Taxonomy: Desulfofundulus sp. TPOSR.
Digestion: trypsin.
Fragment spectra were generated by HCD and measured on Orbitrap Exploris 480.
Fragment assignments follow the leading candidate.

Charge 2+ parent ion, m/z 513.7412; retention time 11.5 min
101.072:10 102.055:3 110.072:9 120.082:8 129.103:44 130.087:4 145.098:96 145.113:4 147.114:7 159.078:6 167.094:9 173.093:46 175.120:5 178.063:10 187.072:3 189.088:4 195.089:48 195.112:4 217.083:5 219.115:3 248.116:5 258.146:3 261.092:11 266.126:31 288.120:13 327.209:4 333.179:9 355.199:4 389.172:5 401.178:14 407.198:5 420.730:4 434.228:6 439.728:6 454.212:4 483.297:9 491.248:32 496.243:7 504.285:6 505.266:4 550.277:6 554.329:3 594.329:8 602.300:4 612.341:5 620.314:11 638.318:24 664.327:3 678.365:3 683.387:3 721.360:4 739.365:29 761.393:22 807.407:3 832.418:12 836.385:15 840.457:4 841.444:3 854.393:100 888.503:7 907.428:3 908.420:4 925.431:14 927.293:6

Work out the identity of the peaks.
immonium E at 102.055, immonium F at 120.082, y1-H2O at 129.103, y1-NH3 at 130.087, a2 at 145.098, y1 at 147.114, internal GT at 159.078, b2 at 173.093, internal AD at 187.072, internal DT-CO at 189.088, internal DT at 217.083, y2-H2O at 258.146, b3 at 288.120, y3 at 333.179, b4 at 389.172, internal TFGT at 407.198, y4 at 434.228, y9-H2O 2+ at 454.212, y5 at 491.248, y6-H2O at 620.314, y6 at 638.318, y7-H2O at 721.360, y7 at 739.365, y8-H2O at 836.385, y8 at 854.393, y9-H2O at 907.428, y9 at 925.431

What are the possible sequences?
{"TADTFGTGEK": "very high, 99%"}

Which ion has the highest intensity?
The ion y8 accounts for m/z 854.393: the last 8 residues (DTFGTGEK), charge 1+.